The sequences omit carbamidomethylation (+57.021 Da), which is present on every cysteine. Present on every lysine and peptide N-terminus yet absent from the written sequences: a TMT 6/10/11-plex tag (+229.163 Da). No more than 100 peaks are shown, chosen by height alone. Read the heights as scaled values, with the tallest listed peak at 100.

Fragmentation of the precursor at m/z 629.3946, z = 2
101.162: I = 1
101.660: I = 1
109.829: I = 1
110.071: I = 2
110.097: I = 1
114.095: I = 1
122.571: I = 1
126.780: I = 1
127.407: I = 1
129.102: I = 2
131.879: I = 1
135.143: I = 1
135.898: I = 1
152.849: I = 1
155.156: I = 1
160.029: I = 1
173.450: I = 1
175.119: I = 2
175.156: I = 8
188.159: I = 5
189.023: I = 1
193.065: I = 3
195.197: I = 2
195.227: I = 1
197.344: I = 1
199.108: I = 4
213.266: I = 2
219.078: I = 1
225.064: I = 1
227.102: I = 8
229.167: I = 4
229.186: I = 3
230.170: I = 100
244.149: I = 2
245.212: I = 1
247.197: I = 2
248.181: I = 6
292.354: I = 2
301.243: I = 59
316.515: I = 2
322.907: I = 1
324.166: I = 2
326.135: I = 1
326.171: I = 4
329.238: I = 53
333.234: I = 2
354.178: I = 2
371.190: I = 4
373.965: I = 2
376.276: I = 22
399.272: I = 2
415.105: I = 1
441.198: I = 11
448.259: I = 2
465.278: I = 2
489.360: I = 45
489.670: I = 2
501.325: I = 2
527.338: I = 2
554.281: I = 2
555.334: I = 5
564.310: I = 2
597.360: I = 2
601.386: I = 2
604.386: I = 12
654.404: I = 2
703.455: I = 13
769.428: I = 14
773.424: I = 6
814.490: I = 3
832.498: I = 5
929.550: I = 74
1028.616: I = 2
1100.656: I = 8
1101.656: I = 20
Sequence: VPEVDIK
Match probability: 99%
Theoretical neutral mass: 1256.7746 Da
Explained intensity: 77%
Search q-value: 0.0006
Protein's organism: Mus musculus
Neutral mass: 1256.775 Da
Order not fixed by the main ion series: none
Marked peaks: 376.276 is y1; 489.360 is y2; 604.386 is y3; 703.455 is y4; 832.498 is y5; 929.550 is y6; 465.278 is y6^2; 329.238 is b1; 555.334 is b3; 654.404 is b4; 769.428 is b5; 814.490 is y5-H2O; 301.243 is a1; 527.338 is a3; 199.108 is internal-PE-CO; 227.102 is internal-PE; 326.171 is internal-PEV; 441.198 is internal-PEVD; 554.281 is internal-PEVDI; 230.170 is intact tag

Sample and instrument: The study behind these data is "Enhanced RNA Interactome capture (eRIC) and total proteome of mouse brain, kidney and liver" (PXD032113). The origin of the sample is Mus musculus. Organ cryosections UV-crosslinked (254 nm) or not, lysed, poly(A) RNPs captured on LNA2.T beads and RNase-eluted; SP3 digestion, TMT10plex labelling, high-pH fractionation; nano-LC C18 on Orbitrap Fusion Lumos, positive DDA. Experimental condition: strain: C57BL/6J; genotype: wild type. Protease for the digest: trypsin. Instrument used: Orbitrap Fusion Lumos.